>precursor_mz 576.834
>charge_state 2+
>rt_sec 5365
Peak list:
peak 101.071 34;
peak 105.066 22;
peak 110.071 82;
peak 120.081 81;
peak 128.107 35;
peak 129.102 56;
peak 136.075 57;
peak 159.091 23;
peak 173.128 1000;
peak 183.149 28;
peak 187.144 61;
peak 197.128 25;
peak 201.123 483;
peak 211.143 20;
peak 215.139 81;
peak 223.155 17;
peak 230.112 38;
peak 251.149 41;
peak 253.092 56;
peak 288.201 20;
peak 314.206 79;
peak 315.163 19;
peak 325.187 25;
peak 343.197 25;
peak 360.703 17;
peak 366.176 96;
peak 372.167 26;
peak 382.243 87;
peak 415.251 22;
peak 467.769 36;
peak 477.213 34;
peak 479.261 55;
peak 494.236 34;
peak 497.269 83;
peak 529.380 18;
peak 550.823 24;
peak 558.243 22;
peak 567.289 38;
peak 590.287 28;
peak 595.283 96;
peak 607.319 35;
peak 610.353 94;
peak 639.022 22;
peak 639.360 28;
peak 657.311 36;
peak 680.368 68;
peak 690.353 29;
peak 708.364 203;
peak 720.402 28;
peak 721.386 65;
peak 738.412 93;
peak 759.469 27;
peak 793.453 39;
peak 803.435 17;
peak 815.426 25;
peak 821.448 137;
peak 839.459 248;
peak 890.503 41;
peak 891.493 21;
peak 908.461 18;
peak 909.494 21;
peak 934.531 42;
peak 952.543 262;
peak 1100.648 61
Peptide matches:
- SILTQIDHIL (99%)
Modifications: none; Molecular formula: C52H89N13O16; Matched intensity: 72%; Bonds covered: 6 of 9; From protein: Protein AATF (AATF, Q9NY61); Taxon: Homo sapiens
Assigned peaks: 173.13 a2, 201.12 b2, 952.54 y8, 839.46 y7, 821.45 y7-18, 366.18 int. IDH, 610.35 y5, 738.41 y6, 382.24 y3, 497.27 y4, 110.07 imm(H), 215.14 int. LT, 314.21 b3, 721.39 y6-17, 187.14 int. LT-28, 253.09 int. DH, 479.26 y4-18, 934.53 y8-18, 251.15 int. HI, 230.11 int. TQ, 467.77 y8-18^2, 101.07 imm(Q), 494.24 int. QIDH, 720.40 y6-18, 197.13 int. LT-18, 343.20 int. LTQ, 325.19 int. LTQ-18, 415.25 b4, 223.16 int. HI-28, 360.70 y6-18^2

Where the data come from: Biological source: Homo sapiens. Experimental condition: extract: whole proteome; method: triplex SILAC (light/medium/heavy), basic reversed-phase fractionation, Q Exactive; silac mix: light lenalidomide 1 uM, medium lenalidomide 10 uM, heavy DMSO; fraction: 11. Peptide fragmentation: HCD.